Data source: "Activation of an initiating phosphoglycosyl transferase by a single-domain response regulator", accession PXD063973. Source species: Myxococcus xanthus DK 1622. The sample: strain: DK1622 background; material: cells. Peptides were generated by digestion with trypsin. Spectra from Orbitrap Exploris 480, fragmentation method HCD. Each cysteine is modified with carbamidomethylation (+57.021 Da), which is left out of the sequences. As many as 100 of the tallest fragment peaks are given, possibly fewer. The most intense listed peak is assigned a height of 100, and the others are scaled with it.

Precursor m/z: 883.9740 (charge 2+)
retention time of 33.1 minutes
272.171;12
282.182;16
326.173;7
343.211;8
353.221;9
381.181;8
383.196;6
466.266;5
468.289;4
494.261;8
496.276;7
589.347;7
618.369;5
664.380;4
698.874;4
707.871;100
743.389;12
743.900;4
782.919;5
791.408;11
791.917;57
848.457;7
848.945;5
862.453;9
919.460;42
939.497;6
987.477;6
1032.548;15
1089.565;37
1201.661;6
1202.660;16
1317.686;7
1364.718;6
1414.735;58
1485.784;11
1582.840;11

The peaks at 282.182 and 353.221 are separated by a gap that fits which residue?
The interval measures 71.039 and matches alanine (A), residue mass 71.037.

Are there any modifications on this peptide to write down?
None.

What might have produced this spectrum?
ALPAPDLGLGASDFVAPR
Certainty: secure
Not ruled out: none

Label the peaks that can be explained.
| m/z | ion |
|---|---|
| 272.17 | y2 |
| 282.18 | b3 |
| 326.17 | PDL internal |
| 343.21 | y3 |
| 353.22 | b4 |
| 383.20 | PDLG internal |
| 494.26 | PAPDL internal |
| 496.28 | PDLGL internal |
| 589.35 | y5 |
| 698.87 | y14-H2O++ |
| 707.87 | y14++ |
| 743.39 | y15++ |
| 782.92 | y16-H2O++ |
| 791.41 | y7 |
| 791.92 | y16++ |
| 848.46 | y17++ |
| 862.45 | y8 |
| 919.46 | y9 |
| 1032.55 | y10 |
| 1089.57 | y11 |
| 1202.66 | y12 |
| 1317.69 | y13 |
| 1414.74 | y14 |
| 1485.78 | y15 |
| 1582.84 | y16 |

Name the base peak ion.
m/z: 707.871 | Ion: y14++ | Description: the last 14 residues (PDLGLGASDFVAPR), charge 2+